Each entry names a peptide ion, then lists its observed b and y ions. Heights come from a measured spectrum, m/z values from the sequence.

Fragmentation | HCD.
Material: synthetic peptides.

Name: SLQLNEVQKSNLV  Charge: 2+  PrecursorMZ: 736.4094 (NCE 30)
(118.086 0.080) y1
(201.123 0.540) b2
(231.170 0.280) y2
(329.182 1.000) b3
(442.266 0.250) b4
(520.790 0.110) b9++
(556.309 0.180) b5
(560.340 0.420) y5
(621.328 0.070) b11++
(677.870 0.310) b12++
(685.352 0.220) b6
(688.399 0.270) y6
(784.420 0.130) b7
(787.467 0.260) y7
(912.479 0.140) b8
(916.510 0.170) y8
(1030.553 0.390) y9
(1127.605 0.170) b10
(1143.637 0.290) y10
(1241.648 0.340) b11

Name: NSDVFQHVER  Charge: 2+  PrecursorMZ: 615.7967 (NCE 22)
(175.119 0.230) y1
(202.082 0.580) b2
(304.162 0.290) y2
(317.109 0.670) b3
(403.230 0.210) y3
(408.212 0.080) y6++
(416.178 0.570) b4
(457.746 0.310) y7++
(515.259 0.540) y8++
(540.289 0.620) y4
(558.775 0.640) y9++
(563.246 0.170) b5
(668.347 0.530) y5
(691.305 0.110) b6
(815.416 1.000) y6
(828.363 0.100) b7
(914.484 0.250) y7
(927.432 0.130) b8
(1029.511 0.280) y8
(1056.474 0.130) b9
(1116.543 0.020) y9

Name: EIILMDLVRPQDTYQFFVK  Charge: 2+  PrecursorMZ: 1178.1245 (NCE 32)
(147.113 0.532) y1
(243.134 0.596) b2
(246.181 0.596) y2
(356.218 0.702) b3
(393.250 0.553) y3
(469.302 0.319) b4
(540.318 0.511) y4
(668.377 0.149) y5
(715.370 0.255) b6
(820.943 0.106) y13++
(828.454 0.128) b7
(844.440 0.085) b14++
(878.457 0.085) y14++
(908.469 0.234) b15++
(927.522 0.106) b8
(932.488 0.468) y7
(982.003 0.255) b16++
(1083.623 1.000) b9
(1272.626 0.149) y10
(1423.761 0.255) b12

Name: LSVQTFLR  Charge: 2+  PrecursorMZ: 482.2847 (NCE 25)
(175.119 0.110) y1
(201.123 0.500) b2
(288.203 0.070) y2
(300.192 0.030) b3
(332.692 0.070) y5++
(382.227 0.370) y6++
(425.743 0.050) y7++
(428.250 0.070) b4
(435.271 0.190) y3
(529.298 0.020) b5
(536.319 0.760) y4
(664.378 1.000) y5
(676.366 0.010) b6
(763.446 0.730) y6
(850.478 0.670) y7

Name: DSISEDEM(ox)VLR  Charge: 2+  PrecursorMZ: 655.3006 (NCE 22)
(175.119 0.130) y1
(203.066 0.090) b2
(288.203 0.090) y2
(316.150 0.160) b3
(387.271 0.050) y3
(403.182 0.100) b4
(497.729 0.090) y8++
(532.225 0.020) b5
(534.307 0.050) y4
(554.271 0.310) y9++
(647.252 0.020) b6
(663.349 0.080) y5
(778.376 0.280) y6
(907.419 0.250) y7
(923.330 0.020) b8
(994.451 1.000) y8
(1022.398 0.030) b9
(1107.535 0.050) y9
(1135.482 0.030) b10

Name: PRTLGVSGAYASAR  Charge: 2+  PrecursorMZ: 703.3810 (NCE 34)
(175.119 1.000) y1
(246.156 0.120) y2
(254.161 0.690) b2
(333.188 0.090) y3
(355.209 0.110) b3
(356.211 0.020) b7++
(384.722 0.100) b8++
(404.225 0.110) y4
(420.240 0.150) b9++
(468.293 0.060) b4
(501.772 0.090) b10++
(525.314 0.050) b5
(537.291 0.040) b11++
(567.289 0.070) y5
(580.807 0.040) b12++
(624.383 0.100) b6
(638.326 0.050) y6
(654.855 0.210) y13++
(695.347 0.410) y7
(711.415 0.040) b7
(768.436 0.120) b8
(782.379 0.550) y8
(839.473 0.390) b9
(881.448 0.160) y9
(938.469 0.690) y10
(1002.537 0.190) b10
(1051.553 0.360) y11
(1073.574 0.140) b11
(1152.601 0.710) y12
(1160.606 0.090) b12
(1231.643 0.120) b13

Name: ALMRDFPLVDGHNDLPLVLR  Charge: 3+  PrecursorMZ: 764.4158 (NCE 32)
(175.119 0.350) y1
(185.128 0.100) b2
(288.203 0.130) y2
(367.686 0.070) b6++
(387.271 0.080) y3
(416.213 0.190) b7++
(472.270 0.040) b4
(472.755 0.050) b8++
(500.355 0.070) y4
(538.814 0.370) y9++
(567.325 0.350) y10++
(587.297 0.190) b5
(597.408 1.000) y5
(624.838 0.220) y11++
(674.373 0.040) y12++
(676.843 0.240) b12++
(710.492 0.670) y6
(733.864 0.190) b13++
(734.365 0.660) b6
(779.441 0.110) y14++
(791.378 0.550) b14++
(825.519 0.500) y7
(847.920 0.210) b15++
(896.446 0.040) b16++
(939.562 0.980) y8
(944.502 0.520) b8
(952.988 0.040) b17++
(1002.522 0.040) b18++
(1043.571 0.290) b9
(1076.621 0.110) y9
(1133.643 0.150) y10
(1158.598 0.590) b10
(1215.619 0.520) b11
(1248.670 0.250) y11

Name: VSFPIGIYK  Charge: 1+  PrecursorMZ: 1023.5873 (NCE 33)
(147.113 0.090) y1
(187.108 0.050) b2
(310.176 0.500) y2
(334.176 0.110) b3
(423.260 0.130) y3
(431.229 0.170) b4
(480.282 0.770) y4
(544.313 0.150) b5
(593.366 0.060) y5
(601.334 0.120) b6
(690.419 1.000) y6
(714.419 0.050) b7
(837.487 0.280) y7
(924.519 0.080) y8

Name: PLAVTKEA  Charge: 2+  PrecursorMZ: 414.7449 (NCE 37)
(211.144 1.000) b2
(219.098 0.060) y2
(282.181 0.890) b3
(347.193 0.760) y3
(370.221 0.020) b7++
(381.250 0.140) b4
(448.240 0.570) y4
(482.297 0.050) b5
(547.309 0.190) y5
(618.346 0.270) y6
(731.430 0.090) y7

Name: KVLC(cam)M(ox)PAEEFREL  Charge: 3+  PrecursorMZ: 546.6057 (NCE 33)
(132.102 0.350) y1
(228.171 0.040) b2
(251.146 0.100) b4++
(261.145 0.060) y2
(324.664 0.300) b5++
(341.255 0.110) b3
(373.190 0.060) b6++
(408.709 0.010) b7++
(417.246 0.100) y3
(495.748 0.130) y8++
(501.285 0.330) b4
(564.314 0.400) y4
(648.321 0.730) b5
(689.336 0.010) b11++
(693.357 0.400) y5
(816.411 0.040) b7
(822.399 1.000) y6
(893.436 0.140) y7
(945.453 0.020) b8
(990.489 0.200) y8

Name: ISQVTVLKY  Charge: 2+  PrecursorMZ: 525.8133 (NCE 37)
(182.081 0.780) y1
(201.123 1.000) b2
(310.176 0.670) y2
(329.182 0.160) b3
(423.260 0.340) y3
(428.250 0.120) b4
(469.271 0.040) y8++
(522.329 0.080) y4
(529.298 0.440) b5
(623.376 0.390) y5
(722.445 0.150) y6
(850.503 0.090) y7
(937.535 0.320) y8

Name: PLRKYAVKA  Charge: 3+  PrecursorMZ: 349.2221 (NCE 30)
(184.126 0.030) b3++
(211.144 0.130) b2
(218.150 1.000) y2
(248.174 0.150) b4++
(317.218 0.230) y3
(329.705 0.320) b5++
(365.224 0.760) b6++
(367.245 0.140) b3
(388.255 0.210) y4
(414.758 0.540) b7++
(418.261 0.220) y7++
(474.803 0.880) y8++
(478.806 0.180) b8++
(495.340 0.290) b4
(551.319 0.040) y5
(658.404 0.170) b5
(729.441 0.730) b6
(828.509 0.340) b7